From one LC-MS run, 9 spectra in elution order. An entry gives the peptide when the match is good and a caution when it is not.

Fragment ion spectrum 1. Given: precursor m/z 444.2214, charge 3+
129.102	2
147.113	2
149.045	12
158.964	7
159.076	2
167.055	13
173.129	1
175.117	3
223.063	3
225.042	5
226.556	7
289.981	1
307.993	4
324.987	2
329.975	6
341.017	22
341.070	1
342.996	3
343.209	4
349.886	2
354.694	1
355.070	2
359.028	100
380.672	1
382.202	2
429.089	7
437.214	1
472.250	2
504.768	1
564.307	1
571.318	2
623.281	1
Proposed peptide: DAHGLEHVEPAR
Match confidence: fairly confident, 90%
Alternative assignments: none close
Theoretical neutral mass: 1329.6426 Da
Cleavages seen: 6 of 11
Source protein: DUF302 domain-containing protein (FOMPIDRAFT_1036013, S8EA96)
Residues: 355-366
Explained peaks: a2 159.076, y1 175.117, y3 343.209, y6^2+ 354.694, b7^2+ 380.672, y10^3+ 382.202, y4 472.250, y5 571.318, b6 623.281

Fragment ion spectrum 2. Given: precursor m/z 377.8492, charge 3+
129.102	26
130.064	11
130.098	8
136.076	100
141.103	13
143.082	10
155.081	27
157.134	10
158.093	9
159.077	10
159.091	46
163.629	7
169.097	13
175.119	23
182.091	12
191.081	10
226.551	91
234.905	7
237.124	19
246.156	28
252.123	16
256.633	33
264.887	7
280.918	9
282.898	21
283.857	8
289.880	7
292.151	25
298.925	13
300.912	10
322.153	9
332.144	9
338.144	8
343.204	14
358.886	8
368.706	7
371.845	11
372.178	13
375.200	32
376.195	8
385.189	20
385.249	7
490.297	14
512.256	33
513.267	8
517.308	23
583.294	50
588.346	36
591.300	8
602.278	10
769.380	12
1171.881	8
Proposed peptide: QAYWAHEAR
Match confidence: confident, 99%
Alternative assignments: none close
Theoretical neutral mass: 1130.5257 Da
Cleavages seen: 6 of 8
Source protein: Transcription factor (FOMPIDRAFT_1038218, S8DUM3)
Residues: 384-392
Explained peaks: imm Y 136.076, y1-NH3 158.093, imm W 159.091, y1 175.119, b2-H2O 182.091, y2 246.156, y4^2+ 256.633, y5^2+ 292.151, internal-AHE 338.144, p-H2O^3+ 371.845, p-NH3^3+ 372.178, y3 375.200, y6^2+ 385.189, y4 512.256, y5 583.294, b5-H2O 602.278, y6 769.380

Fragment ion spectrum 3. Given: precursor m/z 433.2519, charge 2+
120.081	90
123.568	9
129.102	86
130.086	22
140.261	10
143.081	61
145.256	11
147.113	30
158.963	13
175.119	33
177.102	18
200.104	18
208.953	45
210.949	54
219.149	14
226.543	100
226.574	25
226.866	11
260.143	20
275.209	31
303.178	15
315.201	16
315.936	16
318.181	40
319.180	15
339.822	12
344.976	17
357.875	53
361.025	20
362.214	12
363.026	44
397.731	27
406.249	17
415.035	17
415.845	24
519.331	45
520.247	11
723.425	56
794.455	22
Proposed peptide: AAGFLMKK
Match confidence: confident, 99%
Alternative assignments: none close
Theoretical neutral mass: 864.4891 Da
Cleavages seen: 7 of 7
Explained peaks: imm F 120.081, y1-H2O 129.102, y1-NH3 130.086, b2 143.081, y1 147.113, b3 200.104, y2 275.209, internal-GFL 318.181, y6^2+ 362.214, y7^2+ 397.731, y3 406.249, y4 519.331, y6 723.425, y7 794.455

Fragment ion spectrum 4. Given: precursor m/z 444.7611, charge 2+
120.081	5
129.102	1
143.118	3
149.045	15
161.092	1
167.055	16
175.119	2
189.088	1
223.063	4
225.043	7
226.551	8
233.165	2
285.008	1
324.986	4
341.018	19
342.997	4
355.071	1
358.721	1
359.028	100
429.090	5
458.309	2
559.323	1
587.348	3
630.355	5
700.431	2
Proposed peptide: TLSELVAR
Match confidence: leaning, 80%
Alternative assignments: TSLELVAR - doubtful, 10%
Explained peaks (top candidate): y1 175.119, y4 458.309, y5 587.348

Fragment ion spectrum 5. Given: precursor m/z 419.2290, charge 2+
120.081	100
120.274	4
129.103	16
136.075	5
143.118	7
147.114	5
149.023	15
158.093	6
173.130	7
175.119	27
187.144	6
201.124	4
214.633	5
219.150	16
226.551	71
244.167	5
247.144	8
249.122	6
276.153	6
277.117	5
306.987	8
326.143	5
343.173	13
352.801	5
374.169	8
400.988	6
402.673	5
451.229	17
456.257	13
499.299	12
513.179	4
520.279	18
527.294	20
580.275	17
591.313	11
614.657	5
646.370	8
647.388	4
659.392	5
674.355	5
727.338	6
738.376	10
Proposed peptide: VFAPFEK
Match confidence: fairly confident, 95%
Alternative assignments: none close
Theoretical neutral mass: 836.4432 Da
Cleavages seen: 5 of 6
Source protein: GST N-terminal domain-containing protein (FOMPIDRAFT_1035256, S8FZQ2)
Residues: 215-221
Explained peaks: imm F 120.081, y1-H2O 129.103, y1 147.114, a2 219.150, b2 247.144, y2 276.153, internal-PFE 374.169, y4 520.279, y5 591.313, y6 738.376
Further peaks fit a co-eluting peptide: ARDLAFEFER (3+, m/z 418.55): y1 175.119, b3 343.173, y3 451.229, b4 456.257, b5 527.294, y4 580.275, y5 727.338

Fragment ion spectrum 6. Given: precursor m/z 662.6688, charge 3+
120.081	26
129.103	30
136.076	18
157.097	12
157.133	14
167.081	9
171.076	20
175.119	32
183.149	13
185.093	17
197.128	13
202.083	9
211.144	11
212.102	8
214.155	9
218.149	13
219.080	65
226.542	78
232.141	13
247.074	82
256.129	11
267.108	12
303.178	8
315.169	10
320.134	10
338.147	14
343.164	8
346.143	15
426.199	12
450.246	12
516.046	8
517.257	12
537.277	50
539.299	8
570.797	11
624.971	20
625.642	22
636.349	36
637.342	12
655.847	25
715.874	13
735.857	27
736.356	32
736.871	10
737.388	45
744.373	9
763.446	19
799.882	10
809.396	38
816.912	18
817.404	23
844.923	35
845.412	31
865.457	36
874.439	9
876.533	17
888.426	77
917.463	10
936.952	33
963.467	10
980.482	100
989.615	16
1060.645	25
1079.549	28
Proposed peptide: IPSAFC[Carbamidomethyl]GLYGLRPSYER
Match confidence: confident, 99%
Alternative assignments: none close
Theoretical neutral mass: 1984.9829 Da
Cleavages seen: 8 of 16
Source protein: amidase (FOMPIDRAFT_1133016, S8DR45)
Residues: 236-252
Explained peaks: imm F 120.081, imm Y 136.076, y1 175.119, a2 183.149, b2 211.144, internal-PSA 256.129, y9^2+ 570.797, y16^3+ 624.971, y11^2+ 655.847, y12^2+ 735.857, y12^2+ 13C 736.356, y13^2+ 809.396, y14^2+ 844.923, y15^2+ 888.426, y16^2+ 936.952
Further peaks fit a co-eluting peptide: DMVDQTVSAFGR (2+, m/z 663.31): y2 232.141, b2 247.074, b3 346.143, y4 450.246, y5 537.277, y6 636.349, y8 865.457, y9 980.482, y10 1079.549

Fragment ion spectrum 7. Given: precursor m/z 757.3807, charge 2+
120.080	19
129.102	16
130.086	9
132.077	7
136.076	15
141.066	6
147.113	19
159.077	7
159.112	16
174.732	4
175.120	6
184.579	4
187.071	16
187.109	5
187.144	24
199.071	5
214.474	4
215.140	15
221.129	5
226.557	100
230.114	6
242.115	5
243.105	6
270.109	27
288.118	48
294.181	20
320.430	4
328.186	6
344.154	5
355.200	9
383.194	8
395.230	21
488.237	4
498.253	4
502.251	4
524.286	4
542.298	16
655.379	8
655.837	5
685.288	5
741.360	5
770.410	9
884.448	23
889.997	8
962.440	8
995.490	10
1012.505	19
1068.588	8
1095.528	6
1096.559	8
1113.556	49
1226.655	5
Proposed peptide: ADTLTQNDLFTFK
Match confidence: confident, 99%
Alternative assignments: none close
Theoretical neutral mass: 1512.7460 Da
Cleavages seen: 11 of 12
Explained peaks: imm F 120.080, y1-H2O 129.102, y1-NH3 130.086, y1 147.113, a2 159.077, b2 187.071, internal-TL-CO 187.144, internal-TL 215.140, internal-TQ 230.114, b3-H2O 270.109, b3 288.118, y2 294.181, internal-TQN 344.154, b4-H2O 383.194, y3 395.230, y8-NH3^2+ 498.253, b5 502.251, y4-H2O 524.286, y4 542.298, y5 655.379, y11-NH3^2+ 655.837, y6 770.410, y7 884.448, y8-NH3 995.490, y8 1012.505, y9 1113.556, y10 1226.655

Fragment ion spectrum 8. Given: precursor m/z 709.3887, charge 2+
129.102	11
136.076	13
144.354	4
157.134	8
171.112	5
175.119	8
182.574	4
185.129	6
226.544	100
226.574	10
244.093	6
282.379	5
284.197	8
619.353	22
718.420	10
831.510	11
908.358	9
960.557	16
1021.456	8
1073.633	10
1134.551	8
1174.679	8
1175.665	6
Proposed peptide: DQTLELVPIYAR
Match confidence: confident, 99%
Alternative assignments: none close
Theoretical neutral mass: 1416.7613 Da
Cleavages seen: 7 of 11
Explained peaks: imm Y 136.076, y1 175.119, b2 244.093, y5 619.353, y6 718.420, y7 831.510, y8 960.557, y9 1073.633, y10 1174.679

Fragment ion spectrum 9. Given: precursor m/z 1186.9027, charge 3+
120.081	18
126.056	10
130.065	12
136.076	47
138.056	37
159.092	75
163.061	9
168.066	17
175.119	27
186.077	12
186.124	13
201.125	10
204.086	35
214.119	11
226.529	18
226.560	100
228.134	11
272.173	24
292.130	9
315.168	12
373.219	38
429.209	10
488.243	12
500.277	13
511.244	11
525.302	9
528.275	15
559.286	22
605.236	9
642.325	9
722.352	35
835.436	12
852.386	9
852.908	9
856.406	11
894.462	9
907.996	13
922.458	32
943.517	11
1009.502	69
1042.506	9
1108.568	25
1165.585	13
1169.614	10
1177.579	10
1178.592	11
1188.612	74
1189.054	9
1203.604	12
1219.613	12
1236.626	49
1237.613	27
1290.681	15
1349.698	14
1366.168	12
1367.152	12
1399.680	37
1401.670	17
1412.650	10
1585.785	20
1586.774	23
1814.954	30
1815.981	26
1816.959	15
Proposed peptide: WNGGIISQGGPTNEQYASLWYQVSSLYADTPR
Match confidence: fairly confident, 90%
Alternative assignments: none close
Theoretical neutral mass: 3557.6852 Da
Cleavages seen: 13 of 31
Source protein: cellulase (FOMPIDRAFT_115275, S8EA11)
Residues: 119-150
Explained peaks: imm Y 136.076, imm W 159.092, y1 175.119, internal-GGI 228.134, y2 272.173, internal-QVS 315.168, y3 373.219, y4 488.243, y5 559.286, y6 722.352, y7 835.436, y8 922.458, y9 1009.502, y10 1108.568, y11-NH3 1219.613, y11 1236.626, y12 1399.680, y13 1585.785

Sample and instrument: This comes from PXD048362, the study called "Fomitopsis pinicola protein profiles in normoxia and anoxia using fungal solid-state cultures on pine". The biological source of the sample is Fomitopsis pinicola. The protease here was trypsin. Instrument: Orbitrap Exploris 480.